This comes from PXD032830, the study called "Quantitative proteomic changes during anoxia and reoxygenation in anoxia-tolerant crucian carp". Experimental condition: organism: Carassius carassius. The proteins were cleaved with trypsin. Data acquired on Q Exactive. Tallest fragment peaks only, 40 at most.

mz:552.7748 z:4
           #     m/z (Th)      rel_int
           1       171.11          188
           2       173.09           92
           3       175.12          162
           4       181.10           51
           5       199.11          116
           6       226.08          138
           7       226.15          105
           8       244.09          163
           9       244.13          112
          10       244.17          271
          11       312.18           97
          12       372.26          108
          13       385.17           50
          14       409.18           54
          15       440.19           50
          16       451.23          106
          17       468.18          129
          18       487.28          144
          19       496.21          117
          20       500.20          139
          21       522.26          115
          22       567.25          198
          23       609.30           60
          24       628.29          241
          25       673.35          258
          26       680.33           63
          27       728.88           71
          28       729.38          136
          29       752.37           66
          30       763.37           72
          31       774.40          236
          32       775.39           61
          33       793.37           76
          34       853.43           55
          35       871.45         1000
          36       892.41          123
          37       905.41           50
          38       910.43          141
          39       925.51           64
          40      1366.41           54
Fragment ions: 171.11 PT-CO internal, 173.09 TA internal, 181.10 PT-H2O internal, 199.11 PT internal, 226.08 NE-H2O internal, 226.15 y(2)-H2O, 244.09 NE internal, 244.13 DK internal, 244.17 y(2), 372.26 y(3), 385.17 PTAN[Deamidated] internal, 409.18 DGHV internal, 440.19 a(5), 468.18 b(5), 487.28 y(4), 500.20 PTAN[Deamidated]D internal, 567.25 b(6), 628.29 PTAN[Deamidated]DK internal, 673.35 y(6), 680.33 b(7), 763.37 b(8)-H2O, 774.40 y(7), 853.43 y(8)-H2O, 871.45 y(8), 892.41 b(9)-H2O, 910.43 b(9)
Candidate peptides:
#1 ASDGHVLTELNEAPTAN[Deamidated]DKPK | almost certain, 98%
Modifications: deamidation on N17
Formula: C93H150N26O36
Calculated mass: 2207.0706 Da
Mass error: -0.2 ppm
Intensity explained: 78%
Cleavages seen: 10 of 20
Measured neutral mass: 2207.070 Da
Order not shown by the fragments: A1-H5, T8-E9, L10-A13, A16-N17, P20-K21